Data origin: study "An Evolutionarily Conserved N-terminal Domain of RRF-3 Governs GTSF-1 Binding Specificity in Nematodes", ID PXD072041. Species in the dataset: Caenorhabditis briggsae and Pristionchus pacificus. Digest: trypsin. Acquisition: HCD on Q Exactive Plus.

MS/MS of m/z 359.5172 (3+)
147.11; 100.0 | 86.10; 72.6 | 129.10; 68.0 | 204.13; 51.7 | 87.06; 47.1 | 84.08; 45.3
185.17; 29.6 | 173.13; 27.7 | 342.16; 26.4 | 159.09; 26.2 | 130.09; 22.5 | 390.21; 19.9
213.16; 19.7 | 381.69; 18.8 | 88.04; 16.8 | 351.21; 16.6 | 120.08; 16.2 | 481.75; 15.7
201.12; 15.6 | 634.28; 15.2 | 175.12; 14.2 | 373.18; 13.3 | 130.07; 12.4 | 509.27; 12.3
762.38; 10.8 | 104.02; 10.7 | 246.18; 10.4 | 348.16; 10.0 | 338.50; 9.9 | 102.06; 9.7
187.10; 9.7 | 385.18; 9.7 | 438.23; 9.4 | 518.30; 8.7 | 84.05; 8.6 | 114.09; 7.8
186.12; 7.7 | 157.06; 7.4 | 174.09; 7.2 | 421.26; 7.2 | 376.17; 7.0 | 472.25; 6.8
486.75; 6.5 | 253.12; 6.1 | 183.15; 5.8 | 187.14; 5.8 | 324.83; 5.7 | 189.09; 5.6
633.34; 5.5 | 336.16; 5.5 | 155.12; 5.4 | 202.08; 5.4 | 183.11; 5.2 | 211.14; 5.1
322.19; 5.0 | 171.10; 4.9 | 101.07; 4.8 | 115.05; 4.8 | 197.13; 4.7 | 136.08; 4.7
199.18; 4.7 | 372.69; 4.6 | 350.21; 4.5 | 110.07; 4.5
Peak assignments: 147.11 [y1 +K] | 204.13 [y2 +G] | 390.21 [y3 +W] | 634.28 [y5 +DE] | 762.38 [y6 +K] | 381.69 [y6^2] | 438.23 [y7^2 +L] | 481.75 [y8^2 +S] | 202.08 [b2 +NS] | 129.10 [y1-18] | 130.09 [y1-17] | 186.12 [y2-18] | 187.10 [y3-17^2] | 372.69 [y6-18^2] | 87.06 [a1] | 174.09 [a2] | 173.13 [int SL-28] | 183.11 [int SL-18] | 201.12 [int SL] | 84.05 [imm E-18] | 84.08 [imm K-17] | 86.10 [imm L/I] | 88.04 [imm D] | 102.06 [imm E] | 159.09 [imm W]
Sequence: NSLKDEWGK (high)
PTMs: none; Molecular formula: C47H73N13O16; Theoretical neutral mass: 1075.5298 Da; Precursor error: -0.0 ppm; Share of listed intensity explained: 64%; Backbone bonds with an ion: 7 of 8; Organism: Pristionchus pacificus; Neutral mass: 1075.530 Da